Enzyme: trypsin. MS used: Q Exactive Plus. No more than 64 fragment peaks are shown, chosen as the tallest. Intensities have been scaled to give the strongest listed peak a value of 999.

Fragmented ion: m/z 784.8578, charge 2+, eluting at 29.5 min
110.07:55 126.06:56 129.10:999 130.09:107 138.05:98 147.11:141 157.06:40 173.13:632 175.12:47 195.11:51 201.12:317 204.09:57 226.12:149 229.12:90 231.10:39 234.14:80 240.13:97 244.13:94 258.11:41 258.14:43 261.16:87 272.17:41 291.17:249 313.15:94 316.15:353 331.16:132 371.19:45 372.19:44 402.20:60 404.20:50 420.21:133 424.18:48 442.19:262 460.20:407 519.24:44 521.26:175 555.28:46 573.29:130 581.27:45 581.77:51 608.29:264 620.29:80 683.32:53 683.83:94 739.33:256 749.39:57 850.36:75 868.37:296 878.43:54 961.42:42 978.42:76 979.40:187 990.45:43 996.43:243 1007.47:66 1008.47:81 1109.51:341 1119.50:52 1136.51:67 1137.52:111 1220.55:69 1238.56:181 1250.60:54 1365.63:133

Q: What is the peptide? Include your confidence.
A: SDKELQEMSTEGSK
Chance of being right: 99%

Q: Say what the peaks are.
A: 129.10 [y1-H2O] | 130.09 [y1-NH3] | 147.11 [y1] | 231.10 [TE internal] | 234.14 [y2] | 240.13 [KE-H2O internal] | 244.13 [DK internal] | 258.14 [KE internal] | 291.17 [y3] | 313.15 [b3-H2O] | 331.16 [b3] | 371.19 [ELQ internal] | 402.20 [y4-H2O] | 420.21 [y4] | 442.19 [b4-H2O] | 460.20 [b4] | 521.26 [y5] | 573.29 [b5] | 608.29 [y6] | 683.83 [y12(2+)] | 739.33 [y7] | 850.36 [y8-H2O] | 868.37 [y8] | 978.42 [y9-H2O] | 979.40 [y9-NH3] | 996.43 [y9] | 1109.51 [y10] | 1220.55 [y11-H2O] | 1238.56 [y11]

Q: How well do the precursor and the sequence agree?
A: Referenced to the computed m/z of 784.8591, the error is -1.6 ppm.

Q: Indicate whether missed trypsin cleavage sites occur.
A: 1 altogether: after K3.